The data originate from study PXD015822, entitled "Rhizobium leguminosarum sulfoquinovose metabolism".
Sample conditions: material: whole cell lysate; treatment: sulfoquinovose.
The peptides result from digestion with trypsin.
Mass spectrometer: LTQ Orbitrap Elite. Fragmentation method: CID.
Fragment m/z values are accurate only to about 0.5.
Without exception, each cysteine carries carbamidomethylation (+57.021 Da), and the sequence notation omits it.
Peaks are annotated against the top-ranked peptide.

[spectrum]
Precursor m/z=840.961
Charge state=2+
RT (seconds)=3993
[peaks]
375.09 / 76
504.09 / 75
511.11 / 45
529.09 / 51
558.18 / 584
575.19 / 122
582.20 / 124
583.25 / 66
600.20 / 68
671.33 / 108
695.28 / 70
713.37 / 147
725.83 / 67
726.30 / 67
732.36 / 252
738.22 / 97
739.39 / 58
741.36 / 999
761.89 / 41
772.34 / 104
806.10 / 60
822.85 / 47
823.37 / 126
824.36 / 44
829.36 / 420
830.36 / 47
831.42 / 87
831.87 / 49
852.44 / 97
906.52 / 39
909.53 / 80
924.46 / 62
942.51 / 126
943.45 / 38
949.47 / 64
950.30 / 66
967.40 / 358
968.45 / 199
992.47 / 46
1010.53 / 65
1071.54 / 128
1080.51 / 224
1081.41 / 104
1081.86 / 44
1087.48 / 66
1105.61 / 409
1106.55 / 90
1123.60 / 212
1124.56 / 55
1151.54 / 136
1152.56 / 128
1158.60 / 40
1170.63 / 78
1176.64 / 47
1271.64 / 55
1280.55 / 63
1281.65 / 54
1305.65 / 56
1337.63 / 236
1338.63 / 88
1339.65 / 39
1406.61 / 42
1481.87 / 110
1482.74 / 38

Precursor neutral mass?
Computed: 1679.907 Da. Method: (m/z − 1.00728) × 2.

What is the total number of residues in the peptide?
Peptide length = 16 residues.

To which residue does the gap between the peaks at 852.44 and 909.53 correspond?
Gap: 57.09 | Match: glycine (G) | Residue mass: 57.02

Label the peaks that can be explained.
558.18 -> y5, 671.33 -> y6, 772.34 -> y7, 829.36 -> y8, 942.51 -> y9, 1071.54 -> y10, 1170.63 -> y11, 1271.64 -> y12, 1481.87 -> y14, 741.36 -> y14²⁺, 511.11 -> b5, 739.39 -> b7, 852.44 -> b8, 909.53 -> b9, 1010.53 -> b10, 1123.60 -> b11, 1406.61 -> b14, 924.46 -> y9-H2O, 732.36 -> y14-H2O²⁺, 992.47 -> b10-H2O, 1105.61 -> b11-H2O, 831.87 -> p-H2O²⁺, 830.36 -> y8 isotope, 943.45 -> y9 isotope, 1124.56 -> b11 isotope, 1482.74 -> y14 isotope

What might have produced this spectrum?
AQPLTVELGTLPADQK 99%

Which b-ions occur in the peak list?
b5, b7, b8, b9, b10, b11 and b14.

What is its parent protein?
Probable periplasmic serine endoprotease DegP-like (GGE66_001844, A0A7Z0E5M7, Rhizobium leguminosarum), residues 402 to 417 (other genes whose proteins hold it: 1).

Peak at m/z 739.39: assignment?
The peak at m/z 739.39 belongs to b7, i.e. the first 7 residues (AQPLTVE), charge 1+.